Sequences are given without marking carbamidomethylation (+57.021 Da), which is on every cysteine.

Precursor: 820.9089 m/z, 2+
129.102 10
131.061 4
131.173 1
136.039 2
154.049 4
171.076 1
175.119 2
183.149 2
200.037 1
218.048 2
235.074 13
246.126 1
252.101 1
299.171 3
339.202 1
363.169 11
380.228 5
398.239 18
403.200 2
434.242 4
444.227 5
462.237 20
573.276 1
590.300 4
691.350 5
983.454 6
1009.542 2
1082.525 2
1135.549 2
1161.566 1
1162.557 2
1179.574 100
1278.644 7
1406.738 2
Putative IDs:
- SM(ox)KVPVYETPAGW(kyn)R - high
Mods: oxidation on M2 and oxidation to kynurenine on W13
Chemical formula: C73H113N19O22S
Share of listed intensity explained: 84%
Bond coverage: 8 of 13
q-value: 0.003
From protein: Phosphoglucomutase-like protein 5 (PGM5, Q15124)
Location: 352-365
Protein's organism: Homo sapiens
Measured neutral mass: 1639.803 Da
Order not shown by the fragments: S1-M2, Y7-E8, P10-W13
Annotation:
129.102 10 ?
131.061 4 ?
131.173 1 ?
136.039 2 ?
154.049 4 ?
171.076 1 b2-64
175.119 2 y1
183.149 2 ?
200.037 1 ?
218.048 2 ?
235.074 13 b2
246.126 1 ?
252.101 1 ?
299.171 3 b3-64
339.202 1 ?
363.169 11 b3
380.228 5 ?
398.239 18 b4-64
403.200 2 ?
434.242 4 a4
444.227 5 b4-18
462.237 20 b4
573.276 1 y5-17
590.300 4 y5
691.350 5 y6
983.454 6 y8
1009.542 2 ?
1082.525 2 y9
1135.549 2 ?
1161.566 1 y10-18
1162.557 2 y10-17
1179.574 100 y10
1278.644 7 y11
1406.738 2 y12

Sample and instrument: Taxonomy: Homo sapiens. Conditions of this sample: material: right atrium biopsy; clinical group: mitral valve regurgitation; fraction: 2. Proteolysis: trypsin. Instrument: Q Exactive; fragmentation: HCD.